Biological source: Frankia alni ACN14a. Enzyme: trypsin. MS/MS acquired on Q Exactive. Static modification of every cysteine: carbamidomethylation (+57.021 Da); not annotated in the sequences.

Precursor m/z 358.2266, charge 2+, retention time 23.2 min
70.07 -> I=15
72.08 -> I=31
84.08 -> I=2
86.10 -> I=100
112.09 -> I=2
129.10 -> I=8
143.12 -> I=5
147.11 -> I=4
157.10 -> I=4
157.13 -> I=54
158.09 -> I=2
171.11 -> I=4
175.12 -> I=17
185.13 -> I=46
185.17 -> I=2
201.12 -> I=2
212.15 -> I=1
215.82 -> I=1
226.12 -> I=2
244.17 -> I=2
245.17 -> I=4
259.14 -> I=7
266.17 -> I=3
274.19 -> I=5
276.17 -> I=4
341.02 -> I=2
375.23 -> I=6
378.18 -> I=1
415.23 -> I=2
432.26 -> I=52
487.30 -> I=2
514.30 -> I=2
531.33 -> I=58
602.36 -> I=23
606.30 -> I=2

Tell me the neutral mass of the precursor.
M = (m/z − 1.00728) × 2 = 714.439 Da.

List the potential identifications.
LAVGVTR (firm)

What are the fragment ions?
175.12 y1, 276.17 y2, 375.23 y3, 432.26 y4, 531.33 y5, 266.17 y5++, 602.36 y6, 185.13 b2, 158.09 y1-NH3, 259.14 y2-NH3, 415.23 y4-NH3, 514.30 y5-NH3, 157.13 a2, 129.10 VG-CO internal, 143.12 AV-CO internal, 157.10 VG internal, 171.11 AV internal, 201.12 VT internal, 72.08 immonium V, 86.10 immonium L/I, 112.09 immonium R-NH3